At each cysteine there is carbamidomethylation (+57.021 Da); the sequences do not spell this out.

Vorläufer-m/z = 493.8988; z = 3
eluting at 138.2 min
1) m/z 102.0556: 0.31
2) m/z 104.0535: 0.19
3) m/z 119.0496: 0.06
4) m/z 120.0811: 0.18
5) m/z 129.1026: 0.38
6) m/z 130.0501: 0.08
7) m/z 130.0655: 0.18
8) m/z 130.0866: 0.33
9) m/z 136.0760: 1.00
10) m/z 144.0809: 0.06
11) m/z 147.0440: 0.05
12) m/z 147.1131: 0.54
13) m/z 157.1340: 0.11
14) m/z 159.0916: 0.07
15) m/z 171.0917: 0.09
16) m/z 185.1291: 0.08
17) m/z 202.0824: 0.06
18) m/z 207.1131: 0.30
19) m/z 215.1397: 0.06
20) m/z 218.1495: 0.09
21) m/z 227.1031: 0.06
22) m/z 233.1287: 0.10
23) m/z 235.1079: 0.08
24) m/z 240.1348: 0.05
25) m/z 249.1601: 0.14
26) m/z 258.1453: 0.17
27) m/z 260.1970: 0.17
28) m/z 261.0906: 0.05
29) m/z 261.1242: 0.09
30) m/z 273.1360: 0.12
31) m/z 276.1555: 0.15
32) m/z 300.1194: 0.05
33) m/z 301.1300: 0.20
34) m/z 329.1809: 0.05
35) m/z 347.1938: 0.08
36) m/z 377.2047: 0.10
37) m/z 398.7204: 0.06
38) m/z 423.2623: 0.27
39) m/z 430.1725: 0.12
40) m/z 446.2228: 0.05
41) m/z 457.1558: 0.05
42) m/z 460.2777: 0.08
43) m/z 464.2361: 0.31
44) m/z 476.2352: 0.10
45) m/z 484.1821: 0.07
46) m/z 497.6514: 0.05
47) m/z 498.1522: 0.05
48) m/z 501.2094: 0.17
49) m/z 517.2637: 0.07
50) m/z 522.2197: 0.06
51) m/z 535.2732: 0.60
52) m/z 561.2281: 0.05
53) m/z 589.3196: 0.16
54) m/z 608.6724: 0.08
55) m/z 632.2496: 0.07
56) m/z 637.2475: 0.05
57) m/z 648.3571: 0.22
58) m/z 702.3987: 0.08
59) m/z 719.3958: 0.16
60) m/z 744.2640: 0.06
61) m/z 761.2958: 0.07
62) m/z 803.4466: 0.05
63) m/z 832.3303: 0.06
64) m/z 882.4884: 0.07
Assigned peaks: 102.06 [E immonium] | 104.05 [M immonium] | 129.10 [y(1)-H2O+] | 130.09 [y(1)-NH3+] | 147.11 [y(1)+] | 157.13 [internal-AL-CO] | 159.09 [W immonium] | 185.13 [internal-AL] | 258.15 [y(2)-H2O+] | 261.09 [internal-ME] | 273.14 [a(2)+] | 276.16 [y(2)+] | 301.13 [b(2)+] | 377.20 [y(3)+] | 430.17 [b(3)+] | 446.22 [y(4)-H2O+] | 464.24 [y(4)+] | 484.18 [b(4)-NH3+] | 501.21 [b(4)+] | 517.26 [y(5)-H2O+] | 535.27 [y(5)+] | 632.25 [b(5)+] | 648.36 [y(6)+] | 719.40 [y(7)+] | 744.26 [b(6)-NH3+] | 761.30 [b(6)+] | 832.33 [b(7)+]
Matches:
1. NWEAMEALASTEK (prob. 0.99)
Monoisotopic mass: 1478.6711 Da; Error: +2.3 ppm; Matched intensity: 53%; Cleavages seen: 11 of 12; From protein: Kinectin (KTN1, Q86UP2); Organism: Homo sapiens; Measured neutral mass: 1478.675 Da; Order not fixed by the main ion series: N1-W2

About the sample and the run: Species sampled: Homo sapiens. The sample: material: colorectal tissue, microdissected cells (FFPE); clinical group: adenoma. The digesting enzyme was trypsin. Note that fragmentation was by HCD.